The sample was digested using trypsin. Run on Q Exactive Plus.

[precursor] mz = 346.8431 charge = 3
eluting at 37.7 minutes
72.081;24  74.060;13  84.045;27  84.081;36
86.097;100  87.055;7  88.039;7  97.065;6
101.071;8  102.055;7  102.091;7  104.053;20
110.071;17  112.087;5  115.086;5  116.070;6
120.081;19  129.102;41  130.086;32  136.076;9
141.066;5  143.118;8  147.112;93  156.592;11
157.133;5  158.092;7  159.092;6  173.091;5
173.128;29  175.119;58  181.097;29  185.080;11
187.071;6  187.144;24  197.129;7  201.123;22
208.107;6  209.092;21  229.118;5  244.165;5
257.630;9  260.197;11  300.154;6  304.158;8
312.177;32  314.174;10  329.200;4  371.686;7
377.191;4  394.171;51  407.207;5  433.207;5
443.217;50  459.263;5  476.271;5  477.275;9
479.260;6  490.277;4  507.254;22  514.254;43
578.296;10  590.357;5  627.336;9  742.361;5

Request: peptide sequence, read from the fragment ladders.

The precursor m/z of 346.8431 at charge 3+ translates to a neutral mass of 1037.507 Da.

The y series is read from the C-terminus and starts from water plus a proton (19.018):
y1 175.119: +156.101 = R
y2 312.177: +137.058 = H
y3 443.217: +131.040 = M
y4 514.254: +71.037 = A
y5 627.336: +113.082 = L/I
y6 742.361: +115.025 = D
Spacing between the final y ion and MH+: 296.15 = an open gap

That gives [gap 296.15]DLAMHR; these steps do not settle the rest. Leu and Ile weigh the same, so both are written L.

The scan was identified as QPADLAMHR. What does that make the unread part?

- QPA: calculated 296.148, observed 296.15
The whole peptide comes to 1037.508 Da, against 1037.507 measured.

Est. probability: 99%
Peak labels: immonium Q-NH3 84.045, immonium L/I 86.097, immonium D 88.039, a1 101.071, immonium M 104.053, immonium H 110.071, immonium R-NH3 112.087, y2++ 156.592, y1-NH3 158.092, y1 175.119, int. AD 187.071, int. DL-CO 201.123, b2-H2O 208.107, b2-NH3 209.092, int. DL 229.118, y4++ 257.630, int. ADL 300.154, y8+++ 304.158, y2 312.177, y5++ 314.174, y6++ 371.686, b4-H2O 394.171, y7++ 407.207, y3 443.217, b5-H2O 507.254, y4 514.254, b6-H2O 578.296, y5 627.336, y6 742.361